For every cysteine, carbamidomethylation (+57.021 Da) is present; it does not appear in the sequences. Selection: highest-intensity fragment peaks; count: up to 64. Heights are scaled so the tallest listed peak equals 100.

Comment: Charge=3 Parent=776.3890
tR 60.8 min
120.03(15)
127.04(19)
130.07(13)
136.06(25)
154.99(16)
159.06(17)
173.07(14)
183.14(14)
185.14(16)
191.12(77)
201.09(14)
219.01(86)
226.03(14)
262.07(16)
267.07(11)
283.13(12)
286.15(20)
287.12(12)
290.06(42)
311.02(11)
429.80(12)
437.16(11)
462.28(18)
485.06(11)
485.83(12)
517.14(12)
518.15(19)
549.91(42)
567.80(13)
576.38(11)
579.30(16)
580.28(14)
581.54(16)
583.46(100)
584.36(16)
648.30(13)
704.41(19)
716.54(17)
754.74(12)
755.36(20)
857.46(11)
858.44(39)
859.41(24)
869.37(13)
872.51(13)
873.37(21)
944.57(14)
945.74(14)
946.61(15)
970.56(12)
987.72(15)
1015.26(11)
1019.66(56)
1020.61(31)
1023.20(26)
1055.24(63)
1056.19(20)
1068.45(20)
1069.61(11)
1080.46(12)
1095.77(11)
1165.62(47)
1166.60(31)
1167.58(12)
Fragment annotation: 262.07 is y2, 462.28 is y4, 648.30 is y5, 858.44 is y7, 429.80 is y7++, 1068.45 is y9, 1165.62 is y10, 583.46 is y10++, 716.54 is y12++, 872.51 is y15++, 1019.66 is y17++, 1055.24 is y18++, 219.01 is b2, 290.06 is b3, 437.16 is b4, 517.14 is b9++, 130.07 is y1-NH3, 201.09 is b2-H2O, 191.12 is a2, 120.03 is immonium F, 159.06 is immonium W, 859.41 is y7 M+1, 1069.61 is y9 M+1, 1166.60 is y10 M+1
ID: M(ox)AAFM(ox)ALQHEPPLPIWSLDK
How sure: 99%
Modifications: oxidation on M1 and oxidation on M5
Calculated monoisotopic mass: 2326.1490 Da
Share of listed intensity explained: 54%
Organism: Saccharomyces cerevisiae
Neutral mass: 2326.145 Da
Residues the ladder does not order: M1-A2, A6-Q8, P12-L13, P14-I15, S17-L18, D19-K20

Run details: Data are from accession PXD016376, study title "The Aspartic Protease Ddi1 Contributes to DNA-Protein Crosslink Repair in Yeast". The sample material stems from Saccharomyces cerevisiae. Experimental condition: material: chromatin fraction. Protease for the digest: trypsin. For these measurements the instrument was Orbitrap Fusion and fragmentation was done by HCD. Fragment masses are of low resolution, good to about 0.5 m/z.